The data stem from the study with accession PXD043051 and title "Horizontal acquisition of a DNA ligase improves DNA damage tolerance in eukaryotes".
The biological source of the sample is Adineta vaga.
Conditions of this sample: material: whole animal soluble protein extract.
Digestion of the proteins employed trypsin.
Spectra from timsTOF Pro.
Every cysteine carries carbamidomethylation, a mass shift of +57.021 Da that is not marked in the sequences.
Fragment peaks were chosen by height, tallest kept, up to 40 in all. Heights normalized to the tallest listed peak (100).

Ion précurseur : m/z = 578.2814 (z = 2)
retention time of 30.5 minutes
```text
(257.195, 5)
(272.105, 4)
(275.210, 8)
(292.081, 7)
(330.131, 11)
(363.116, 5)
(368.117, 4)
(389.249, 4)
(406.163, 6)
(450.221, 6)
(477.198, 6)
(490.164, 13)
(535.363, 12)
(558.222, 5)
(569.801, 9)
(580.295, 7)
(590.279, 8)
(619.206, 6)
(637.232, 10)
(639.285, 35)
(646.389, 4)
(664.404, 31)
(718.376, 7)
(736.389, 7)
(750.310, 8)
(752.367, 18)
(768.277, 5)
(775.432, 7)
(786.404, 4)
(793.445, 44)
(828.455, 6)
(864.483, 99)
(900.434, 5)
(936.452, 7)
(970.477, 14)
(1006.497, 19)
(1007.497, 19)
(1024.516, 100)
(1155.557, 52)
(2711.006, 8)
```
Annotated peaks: 1024.516 (y8); 864.483 (y7); 1155.557 (prec); 793.445 (y6); 664.404 (y5); 1007.497 (y8-NH3); 1006.497 (y8-H2O); 490.164 (int CAEE); 535.363 (y4); 330.131 (int AEE); 275.210 (y2); 775.432 (y6-H2O); 292.081 (b2); 477.198 (int AEEF); 406.163 (int EEF); 363.116 (b3); 768.277 (b6); 646.389 (y5-H2O)
Peptide call: MCAEEFLKK (99%)
Matched intensity: 70% | Bond coverage: 7 of 8